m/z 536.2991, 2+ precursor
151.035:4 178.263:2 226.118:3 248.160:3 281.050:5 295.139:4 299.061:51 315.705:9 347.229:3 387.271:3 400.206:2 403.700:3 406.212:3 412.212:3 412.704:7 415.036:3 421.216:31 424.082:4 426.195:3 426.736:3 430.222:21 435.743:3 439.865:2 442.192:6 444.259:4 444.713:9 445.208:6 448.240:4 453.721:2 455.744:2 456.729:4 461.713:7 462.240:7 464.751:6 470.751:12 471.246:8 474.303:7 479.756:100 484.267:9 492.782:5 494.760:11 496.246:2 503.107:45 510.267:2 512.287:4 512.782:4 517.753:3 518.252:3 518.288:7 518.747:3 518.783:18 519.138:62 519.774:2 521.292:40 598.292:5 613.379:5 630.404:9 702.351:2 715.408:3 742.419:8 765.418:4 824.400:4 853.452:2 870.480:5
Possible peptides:
1. SPQERSRVL	near certain
Modified residues: none | Backbone bonds with an ion: 7 of 8 | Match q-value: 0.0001 | Protein match: 2-aminomuconic semialdehyde dehydrogenase (ALDH8A1, Q9H2A2) | Residues: 65-73 | Organism: Homo sapiens | Neutral mass: 1070.584 Da | Residues whose order the peaks leave open: Q3-E4
Peaks accounted for: b3-H2O at 295.139 | y5++ at 315.705 | y3 at 387.271 | b7-H2O++ at 412.212 | b7-NH3++ at 412.704 | b7++ at 421.216 | y7-NH3++ at 435.743 | b4 at 442.192 | y7++ at 444.259 | b8-NH3++ at 462.240 | b8++ at 470.751 | y4 at 474.303 | y8-NH3++ at 484.267 | y8++ at 492.782 | b5 at 598.292 | y5-NH3 at 613.379 | y5 at 630.404 | y6-NH3 at 742.419 | b7-NH3 at 824.400 | y7-NH3 at 870.480

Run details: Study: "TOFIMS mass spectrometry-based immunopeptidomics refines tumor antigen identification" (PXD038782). Source species: Homo sapiens. HLA class I and II immunoaffinity purification (W6/32, Tü39, L243); peptides analysed in technical replicates on nanoElute-timsTOF Pro in PASEF mode with CID, or on Ultimate 3000-Orbitrap Fusion Lumos with CID/HCD, 90 min gradient. The peptides went into the measurement without being digested by a protease. The spectra were recorded with CID fragmentation.